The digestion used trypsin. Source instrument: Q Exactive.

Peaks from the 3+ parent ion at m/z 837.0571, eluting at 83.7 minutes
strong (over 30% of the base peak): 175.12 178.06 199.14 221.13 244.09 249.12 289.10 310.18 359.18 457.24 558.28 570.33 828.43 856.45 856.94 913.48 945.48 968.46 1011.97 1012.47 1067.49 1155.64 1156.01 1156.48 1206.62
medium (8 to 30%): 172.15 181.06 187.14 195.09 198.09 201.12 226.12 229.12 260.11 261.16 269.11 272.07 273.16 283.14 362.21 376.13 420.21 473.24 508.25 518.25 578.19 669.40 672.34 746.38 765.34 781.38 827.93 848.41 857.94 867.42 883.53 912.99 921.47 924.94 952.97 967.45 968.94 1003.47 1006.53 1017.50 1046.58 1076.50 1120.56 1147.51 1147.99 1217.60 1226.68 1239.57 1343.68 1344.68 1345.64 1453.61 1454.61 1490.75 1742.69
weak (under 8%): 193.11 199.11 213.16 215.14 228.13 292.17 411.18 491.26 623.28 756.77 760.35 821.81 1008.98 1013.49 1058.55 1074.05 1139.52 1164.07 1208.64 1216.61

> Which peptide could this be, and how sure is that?
VVC[+57.0215]QSSDNEFHC[+57.0215]YTLVLFYK
ID confidence: 99%

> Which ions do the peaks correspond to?
199.14 [b2]; 292.17 [y2-H2O]; 310.18 [y2]; 359.18 [b3]; 376.13 [int(C[+57.0215]QS)]; 457.24 [y3]; 570.33 [y4]; 669.40 [y5]; 672.34 [y10^2+]; 867.42 [y13^2+]; 883.53 [y7]; 924.94 [y14^2+]; 968.46 [y15^2+]; 1003.47 [y16-NH3^2+]; 1011.97 [y16^2+]; 1012.47 [y16^2+ isotope]; 1046.58 [y8]; 1067.49 [y17-NH3^2+]; 1147.51 [y18-NH3^2+]; 1156.01 [y18^2+]; 1206.62 [y9]; 1343.68 [y10]; 1344.68 [y10 isotope]; 1490.75 [y11]

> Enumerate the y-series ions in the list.
y2, y3, y4, y5, y7, y8, y9, y10, y11, y13, y14, y15, y16 and y18.

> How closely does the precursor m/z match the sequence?
That is an error of +1.6 ppm, since the calculated m/z is 837.0557.

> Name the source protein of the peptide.
Uncharacterized protein (MXAN_3695, Q1D641), residues 39 to 58.